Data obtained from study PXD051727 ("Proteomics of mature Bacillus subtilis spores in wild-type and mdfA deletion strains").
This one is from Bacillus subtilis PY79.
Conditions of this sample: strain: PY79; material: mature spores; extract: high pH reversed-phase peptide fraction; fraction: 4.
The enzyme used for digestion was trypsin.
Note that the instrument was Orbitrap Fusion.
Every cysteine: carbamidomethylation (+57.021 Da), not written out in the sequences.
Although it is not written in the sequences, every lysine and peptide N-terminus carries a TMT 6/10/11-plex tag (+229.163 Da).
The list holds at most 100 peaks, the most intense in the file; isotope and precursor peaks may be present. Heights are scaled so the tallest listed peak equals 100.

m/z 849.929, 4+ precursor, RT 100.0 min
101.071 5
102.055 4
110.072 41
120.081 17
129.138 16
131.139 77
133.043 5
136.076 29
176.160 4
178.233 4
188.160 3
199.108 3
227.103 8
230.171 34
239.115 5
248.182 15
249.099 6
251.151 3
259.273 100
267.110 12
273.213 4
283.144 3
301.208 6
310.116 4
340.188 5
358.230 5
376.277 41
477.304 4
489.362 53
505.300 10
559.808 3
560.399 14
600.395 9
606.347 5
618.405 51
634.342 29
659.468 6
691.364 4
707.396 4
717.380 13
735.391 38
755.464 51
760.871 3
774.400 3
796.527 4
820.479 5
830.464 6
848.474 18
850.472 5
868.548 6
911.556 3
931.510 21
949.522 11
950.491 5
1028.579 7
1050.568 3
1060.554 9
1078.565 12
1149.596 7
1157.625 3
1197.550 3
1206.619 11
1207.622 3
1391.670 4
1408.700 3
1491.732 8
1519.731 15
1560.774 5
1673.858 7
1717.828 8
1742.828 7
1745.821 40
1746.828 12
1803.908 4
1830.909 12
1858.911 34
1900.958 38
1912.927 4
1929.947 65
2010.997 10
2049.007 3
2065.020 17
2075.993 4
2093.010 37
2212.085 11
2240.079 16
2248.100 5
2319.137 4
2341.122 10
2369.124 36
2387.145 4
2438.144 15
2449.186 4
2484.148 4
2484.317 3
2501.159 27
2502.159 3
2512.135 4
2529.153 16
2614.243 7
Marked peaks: no assignments
Likeliest peptide: no peptide assigned